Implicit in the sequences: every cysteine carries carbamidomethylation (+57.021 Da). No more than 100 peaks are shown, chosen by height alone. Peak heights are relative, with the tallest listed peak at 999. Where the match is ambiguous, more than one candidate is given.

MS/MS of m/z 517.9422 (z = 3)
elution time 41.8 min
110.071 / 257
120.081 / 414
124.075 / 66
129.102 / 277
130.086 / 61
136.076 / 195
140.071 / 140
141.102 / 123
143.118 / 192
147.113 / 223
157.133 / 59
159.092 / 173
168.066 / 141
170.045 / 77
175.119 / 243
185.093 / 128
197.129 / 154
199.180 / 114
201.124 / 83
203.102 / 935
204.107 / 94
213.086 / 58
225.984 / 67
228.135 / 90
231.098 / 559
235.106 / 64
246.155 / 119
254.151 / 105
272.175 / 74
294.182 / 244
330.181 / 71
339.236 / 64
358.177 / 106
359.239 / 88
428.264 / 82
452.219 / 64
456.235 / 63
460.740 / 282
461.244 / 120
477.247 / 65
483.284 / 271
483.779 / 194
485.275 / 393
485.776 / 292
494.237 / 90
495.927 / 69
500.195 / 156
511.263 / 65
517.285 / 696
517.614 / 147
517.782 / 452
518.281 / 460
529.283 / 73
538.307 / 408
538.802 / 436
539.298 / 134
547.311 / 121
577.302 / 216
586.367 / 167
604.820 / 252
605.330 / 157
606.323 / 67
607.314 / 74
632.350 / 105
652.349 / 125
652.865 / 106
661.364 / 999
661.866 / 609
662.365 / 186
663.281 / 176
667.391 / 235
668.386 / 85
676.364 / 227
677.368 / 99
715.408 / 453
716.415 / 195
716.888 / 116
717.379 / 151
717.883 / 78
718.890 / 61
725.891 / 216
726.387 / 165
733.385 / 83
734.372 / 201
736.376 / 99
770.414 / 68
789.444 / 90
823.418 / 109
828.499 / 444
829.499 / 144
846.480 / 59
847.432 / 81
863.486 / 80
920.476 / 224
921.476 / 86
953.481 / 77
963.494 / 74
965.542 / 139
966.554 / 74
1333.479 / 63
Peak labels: y1 +R = 175.119; y2 +A = 246.155; y3 +I = 359.239; y5 +NL = 586.367; y6 +E = 715.408; y7 +L = 828.499; y8 +H = 965.542; y8++ = 483.284; y9++ +Q = 547.311; y10++ +D = 604.820; y11++ +L = 661.364; y12++ +E = 725.891; b2 +TE = 231.098; y9-H2O++ = 538.307; y9-NH3++ = 538.802; y11-H2O++ = 652.349; y12-H2O++ = 716.888; y12-NH3++ = 717.379; b2-H2O = 213.086; a2 = 203.102; internal NL = 228.135; internal LDQH = 494.237; imm(H) = 110.071; a2 isotope = 204.107; y11++ isotope = 661.866; y11++ 2nd isotope = 662.365; y6 isotope = 716.415; y12-NH3++ isotope = 717.883; y12++ isotope = 726.387; y7 isotope = 829.499; y8 isotope = 966.554
Candidate sequences:
#1 TELDQHLENLIAR, firm
Molecular formula: C66H110N20O23
Theoretical neutral mass: 1550.8053 Da
Cleavages seen: 11 of 12

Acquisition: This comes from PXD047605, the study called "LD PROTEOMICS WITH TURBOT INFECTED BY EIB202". Organism: Scophthalmus maximus. Conditions of this sample: material: liver lipid droplets; time: 48 hours post-injection; treatment: PBS injection (control). For digestion, trypsin was used. MS2 spectra: HCD, acquired on Q Exactive HF.